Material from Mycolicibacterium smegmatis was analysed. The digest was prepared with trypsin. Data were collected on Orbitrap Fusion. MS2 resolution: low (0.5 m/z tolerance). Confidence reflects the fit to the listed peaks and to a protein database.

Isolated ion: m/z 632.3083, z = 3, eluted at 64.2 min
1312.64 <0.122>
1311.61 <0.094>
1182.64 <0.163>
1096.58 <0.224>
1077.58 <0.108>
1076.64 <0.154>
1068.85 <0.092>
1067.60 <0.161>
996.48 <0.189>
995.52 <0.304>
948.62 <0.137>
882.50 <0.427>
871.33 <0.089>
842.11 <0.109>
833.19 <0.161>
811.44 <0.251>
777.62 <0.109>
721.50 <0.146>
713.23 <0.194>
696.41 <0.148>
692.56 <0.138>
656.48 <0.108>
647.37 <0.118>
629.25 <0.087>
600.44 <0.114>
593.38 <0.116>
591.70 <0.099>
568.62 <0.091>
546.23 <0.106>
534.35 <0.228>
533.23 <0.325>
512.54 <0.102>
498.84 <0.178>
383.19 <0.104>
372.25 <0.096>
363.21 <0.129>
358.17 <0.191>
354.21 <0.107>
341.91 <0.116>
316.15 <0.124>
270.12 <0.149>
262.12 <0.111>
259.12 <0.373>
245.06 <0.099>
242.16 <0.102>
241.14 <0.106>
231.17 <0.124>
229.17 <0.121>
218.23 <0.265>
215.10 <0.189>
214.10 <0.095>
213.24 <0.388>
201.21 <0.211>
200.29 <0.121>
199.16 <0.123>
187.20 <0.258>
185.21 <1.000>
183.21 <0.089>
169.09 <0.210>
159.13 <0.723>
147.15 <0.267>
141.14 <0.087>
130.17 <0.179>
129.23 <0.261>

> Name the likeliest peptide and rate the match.
LVEELEDAC[Carbamidomethyl]DKFEVAK 99%

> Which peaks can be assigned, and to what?
- a2, 185.21
- y3^2, 159.13
- y15-18^2, 882.50
- b2, 213.24
- y1, 147.15
- y2, 218.23
- y2-17, 201.21
- y12^2, 713.23
- y8^2, 498.84
- y10, 1182.64
- y9, 1067.60
- y6, 721.50
- y11-18^2, 647.37
- y5, 593.38
- y13^2, 777.62
- y14^2, 842.11
- y11^2, 656.48
- y10^2, 591.70
- y11, 1311.61